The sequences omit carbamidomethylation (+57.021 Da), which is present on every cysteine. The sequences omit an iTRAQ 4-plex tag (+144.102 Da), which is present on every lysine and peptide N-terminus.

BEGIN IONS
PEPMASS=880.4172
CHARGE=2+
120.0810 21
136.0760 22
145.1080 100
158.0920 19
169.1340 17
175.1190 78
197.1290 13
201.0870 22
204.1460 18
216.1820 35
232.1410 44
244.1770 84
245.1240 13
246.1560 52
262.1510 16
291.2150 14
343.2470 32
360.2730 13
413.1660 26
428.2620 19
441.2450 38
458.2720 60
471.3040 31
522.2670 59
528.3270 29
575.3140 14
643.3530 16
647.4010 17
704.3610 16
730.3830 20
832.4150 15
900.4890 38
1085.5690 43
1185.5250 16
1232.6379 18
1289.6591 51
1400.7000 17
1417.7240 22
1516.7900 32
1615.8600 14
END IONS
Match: SLTEEQYQDFEAR, very strong
PTMs: only the fixed ones
Formula: C73[13C]3H114N19[15N]O28
Precursor mass error: +0.9 ppm
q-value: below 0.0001
Protein match: Probable phospholipid-transporting ATPase IIA (Atp9a, O70228)
Location: 605-617
Precursor neutral mass: 1758.820 Da
Stretches of unproven order: L2-E4, Y7-D9, F10-E11
Peaks accounted for: 175.1190 y1, 246.1560 y2, 522.2670 y4, 1185.5250 y9, 232.1410 b1, 575.3140 b4, 704.3610 b5, 832.4150 b6, 158.0920 y1-NH3, 428.2620 b3-H2O, 204.1460 a1, 120.0810 imm(F), 136.0760 imm(Y), 145.1080 intact tag

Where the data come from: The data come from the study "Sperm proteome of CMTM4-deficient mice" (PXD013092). Sample source (organism): Mus musculus. The sample: material: sperm; itraq mix: Cmtm4 knockout and wild type. The sample was digested using trypsin. Instrument: Q Exactive.